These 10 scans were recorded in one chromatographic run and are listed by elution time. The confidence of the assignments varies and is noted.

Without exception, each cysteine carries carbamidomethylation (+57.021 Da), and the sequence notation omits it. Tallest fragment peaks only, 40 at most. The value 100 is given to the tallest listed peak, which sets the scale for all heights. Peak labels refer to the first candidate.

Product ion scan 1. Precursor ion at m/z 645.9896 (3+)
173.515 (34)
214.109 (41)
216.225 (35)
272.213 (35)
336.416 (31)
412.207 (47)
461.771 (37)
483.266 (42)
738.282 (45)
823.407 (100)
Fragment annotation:
412.207 → y8++
483.266 → y5
823.407 → y8
Likeliest peptide: AAADAAKEGEAKPNEPGPGR (low, 60%)

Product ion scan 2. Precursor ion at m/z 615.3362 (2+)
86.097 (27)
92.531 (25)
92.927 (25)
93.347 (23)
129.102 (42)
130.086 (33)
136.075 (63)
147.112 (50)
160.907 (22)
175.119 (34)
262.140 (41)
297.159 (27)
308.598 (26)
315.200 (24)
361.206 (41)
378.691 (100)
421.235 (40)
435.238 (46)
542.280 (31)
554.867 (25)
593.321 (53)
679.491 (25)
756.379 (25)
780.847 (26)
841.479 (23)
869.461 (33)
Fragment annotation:
86.097 → imm. L/I
129.102 → y1-H2O
130.086 → y1-NH3
136.075 → imm. Y
147.112 → y1
262.140 → y2
297.159 → b5++
361.206 → y3
378.691 → b6++
435.238 → b7++
542.280 → b9++
593.321 → b5
756.379 → b6
869.461 → b7
Likeliest peptide: VRAEHYLVDK (high, 85%)
Modifications: none | Precursor mass error: +1.2 ppm

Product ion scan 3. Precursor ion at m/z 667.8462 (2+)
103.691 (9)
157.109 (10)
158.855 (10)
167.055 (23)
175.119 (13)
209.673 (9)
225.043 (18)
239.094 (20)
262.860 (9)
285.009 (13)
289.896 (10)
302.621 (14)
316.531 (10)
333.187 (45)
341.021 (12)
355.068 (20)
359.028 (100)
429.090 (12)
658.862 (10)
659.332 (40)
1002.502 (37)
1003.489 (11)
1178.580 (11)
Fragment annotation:
157.109 → y1-H2O
175.119 → y1
333.187 → y3
659.332 → p-NH3++
1002.502 → b9
1178.580 → y11
Likeliest peptide: RIVTVASCDGTR (high, 85%)
Modifications: only the fixed ones | Precursor mass error: +0.5 ppm

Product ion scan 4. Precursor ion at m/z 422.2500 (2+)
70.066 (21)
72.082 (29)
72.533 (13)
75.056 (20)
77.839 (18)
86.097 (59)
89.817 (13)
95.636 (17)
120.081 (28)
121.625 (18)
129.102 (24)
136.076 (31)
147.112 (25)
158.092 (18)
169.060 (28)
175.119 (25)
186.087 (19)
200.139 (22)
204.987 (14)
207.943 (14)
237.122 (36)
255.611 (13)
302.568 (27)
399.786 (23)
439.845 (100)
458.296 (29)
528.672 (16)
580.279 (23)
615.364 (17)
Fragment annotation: none
Likeliest peptide: not identified

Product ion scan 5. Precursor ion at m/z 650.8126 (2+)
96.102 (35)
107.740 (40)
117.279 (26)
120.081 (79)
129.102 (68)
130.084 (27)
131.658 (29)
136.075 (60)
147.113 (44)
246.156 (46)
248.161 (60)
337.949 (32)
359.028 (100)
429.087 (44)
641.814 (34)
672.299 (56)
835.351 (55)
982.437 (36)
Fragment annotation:
120.081 → imm. F
129.102 → y1-H2O
130.084 → y1-NH3
136.075 → imm. Y
147.113 → y1
248.161 → y2
641.814 → p-H2O++
672.299 → b6
835.351 → b7
982.437 → b8
Likeliest peptide: RDSPSEYFATK (high, 95%)
Modifications: none | Precursor mass error: +0.9 ppm

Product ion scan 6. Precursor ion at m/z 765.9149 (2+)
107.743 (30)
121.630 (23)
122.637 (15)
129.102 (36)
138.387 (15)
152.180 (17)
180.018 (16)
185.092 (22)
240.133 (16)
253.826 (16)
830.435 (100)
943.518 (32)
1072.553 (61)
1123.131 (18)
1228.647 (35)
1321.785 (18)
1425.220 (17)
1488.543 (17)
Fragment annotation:
185.092 → b2-H2O
830.435 → y7
943.518 → y8
1072.553 → y9
1228.647 → y11
Likeliest peptide: TTVGVELPETQTVR isolated at M+1 (high, 90%)
Modifications: none

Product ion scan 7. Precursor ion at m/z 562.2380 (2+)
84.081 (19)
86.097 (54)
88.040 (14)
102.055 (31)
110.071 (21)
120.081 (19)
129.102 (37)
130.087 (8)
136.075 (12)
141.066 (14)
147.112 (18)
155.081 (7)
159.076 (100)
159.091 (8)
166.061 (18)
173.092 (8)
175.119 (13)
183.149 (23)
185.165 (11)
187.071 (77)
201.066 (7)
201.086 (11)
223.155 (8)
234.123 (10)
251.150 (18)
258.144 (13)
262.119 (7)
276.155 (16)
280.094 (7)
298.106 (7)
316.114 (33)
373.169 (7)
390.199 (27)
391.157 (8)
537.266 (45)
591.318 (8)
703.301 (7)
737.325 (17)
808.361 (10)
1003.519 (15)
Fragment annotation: none
Likeliest peptide: unidentified

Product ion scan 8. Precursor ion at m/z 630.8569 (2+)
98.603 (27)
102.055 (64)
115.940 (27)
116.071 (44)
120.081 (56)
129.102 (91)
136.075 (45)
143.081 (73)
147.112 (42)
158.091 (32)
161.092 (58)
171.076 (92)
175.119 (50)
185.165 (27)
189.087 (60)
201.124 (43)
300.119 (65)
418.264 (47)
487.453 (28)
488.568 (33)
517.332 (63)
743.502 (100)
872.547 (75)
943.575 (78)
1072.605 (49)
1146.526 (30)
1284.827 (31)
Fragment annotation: none
Likeliest peptide: no confident match

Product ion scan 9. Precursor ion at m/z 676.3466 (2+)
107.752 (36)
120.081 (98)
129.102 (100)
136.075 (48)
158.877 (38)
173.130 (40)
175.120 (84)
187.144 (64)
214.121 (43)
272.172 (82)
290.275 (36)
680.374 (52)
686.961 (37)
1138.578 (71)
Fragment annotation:
120.081 → imm. F
175.120 → y1
214.121 → b2
680.374 → y6
1138.578 → y10
Likeliest peptide: VNTEDLFASLSR (moderate, 65%)

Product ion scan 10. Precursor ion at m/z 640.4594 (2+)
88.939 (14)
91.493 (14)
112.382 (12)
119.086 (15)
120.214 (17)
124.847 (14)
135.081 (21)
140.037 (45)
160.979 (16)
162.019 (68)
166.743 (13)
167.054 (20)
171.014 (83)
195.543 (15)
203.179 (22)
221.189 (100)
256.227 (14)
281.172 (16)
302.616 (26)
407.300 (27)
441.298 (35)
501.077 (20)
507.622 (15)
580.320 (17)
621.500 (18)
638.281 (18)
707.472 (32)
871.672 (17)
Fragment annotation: none
Likeliest peptide: unassigned

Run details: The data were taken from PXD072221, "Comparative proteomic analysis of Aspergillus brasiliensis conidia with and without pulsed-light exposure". Sample: Aspergillus brasiliensis CBS 101740. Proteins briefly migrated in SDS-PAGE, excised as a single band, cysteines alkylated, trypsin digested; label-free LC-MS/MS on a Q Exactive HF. The sample: strain: CBS 101740; material: conidia; treatment: untreated control; dose: 0 J/cm2. The proteins were cleaved with trypsin. These spectra were measured on Q Exactive HF.